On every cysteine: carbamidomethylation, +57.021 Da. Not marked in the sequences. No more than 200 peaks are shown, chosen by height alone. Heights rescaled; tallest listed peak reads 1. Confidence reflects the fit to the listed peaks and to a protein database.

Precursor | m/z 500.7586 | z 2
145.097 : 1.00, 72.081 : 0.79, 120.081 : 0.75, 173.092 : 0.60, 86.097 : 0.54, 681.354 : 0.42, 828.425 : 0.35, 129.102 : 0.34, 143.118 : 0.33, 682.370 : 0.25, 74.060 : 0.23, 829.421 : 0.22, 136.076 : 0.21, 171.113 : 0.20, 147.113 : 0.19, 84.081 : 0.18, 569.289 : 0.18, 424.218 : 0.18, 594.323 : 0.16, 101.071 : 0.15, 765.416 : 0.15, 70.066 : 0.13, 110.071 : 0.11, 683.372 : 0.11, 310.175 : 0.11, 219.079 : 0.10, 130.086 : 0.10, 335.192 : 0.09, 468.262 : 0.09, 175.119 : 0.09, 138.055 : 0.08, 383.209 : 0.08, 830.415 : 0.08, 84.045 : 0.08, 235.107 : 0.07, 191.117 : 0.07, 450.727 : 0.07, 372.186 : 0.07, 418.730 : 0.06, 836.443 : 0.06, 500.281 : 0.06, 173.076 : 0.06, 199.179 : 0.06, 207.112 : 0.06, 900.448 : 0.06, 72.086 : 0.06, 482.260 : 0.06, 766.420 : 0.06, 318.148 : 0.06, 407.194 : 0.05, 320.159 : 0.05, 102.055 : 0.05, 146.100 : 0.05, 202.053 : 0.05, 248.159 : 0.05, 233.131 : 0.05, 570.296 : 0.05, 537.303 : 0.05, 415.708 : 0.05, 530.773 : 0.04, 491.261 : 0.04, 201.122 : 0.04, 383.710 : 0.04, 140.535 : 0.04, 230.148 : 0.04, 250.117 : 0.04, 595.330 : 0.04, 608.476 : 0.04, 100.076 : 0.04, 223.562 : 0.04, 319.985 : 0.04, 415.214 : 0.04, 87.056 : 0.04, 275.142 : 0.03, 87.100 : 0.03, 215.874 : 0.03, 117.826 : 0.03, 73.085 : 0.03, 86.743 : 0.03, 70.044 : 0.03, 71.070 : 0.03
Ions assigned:
- 147.11: y(1)
- 310.18: y(2)
- 424.22: y(3)
- 537.30: y(4)
- 594.32: y(5)
- 681.35: y(6)
- 828.43: y(7)
- 173.09: b(2)
- 320.16: b(3)
- 407.19: b(4)
- 129.10: y(1)-H2O
- 130.09: y(1)-NH3
- 74.06: a(1)
- 145.10: a(2)
- 143.12: internal GI-CO
- 171.11: internal GI
- 207.11: internal FS-CO
- 235.11: internal FS
- 372.19: internal SGIN
- 84.08: imm K-NH3
- 86.10: imm L/I
- 87.06: imm N
- 120.08: imm F
- 136.08: imm Y
- 87.10: imm L/I M+1
- 146.10: a(2) M+1
- 595.33: y(5) M+1
- 829.42: y(7) M+1
Best candidate: TAFSGINYK (prob. 99%)
Precursor error: +0.1 ppm
Share of listed intensity explained: 61%
Bonds covered: 7 of 8
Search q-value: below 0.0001
From protein: Oxidoreductase (BATR1942_02770, A0ABM5LUQ6)
Location: 38-46
Taxon: Bacillus atrophaeus
Neutral mass: 999.503 Da

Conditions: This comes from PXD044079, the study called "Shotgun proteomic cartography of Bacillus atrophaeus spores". Origin (species): Bacillus atrophaeus ATCC 9372. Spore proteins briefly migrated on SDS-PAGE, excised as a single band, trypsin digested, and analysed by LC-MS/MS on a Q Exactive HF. The sample: strain: ATCC 9372; material: spores; extract: SDS-PAGE single band, trypsin digest. The protease here was trypsin. Acquisition was done on Q Exactive HF.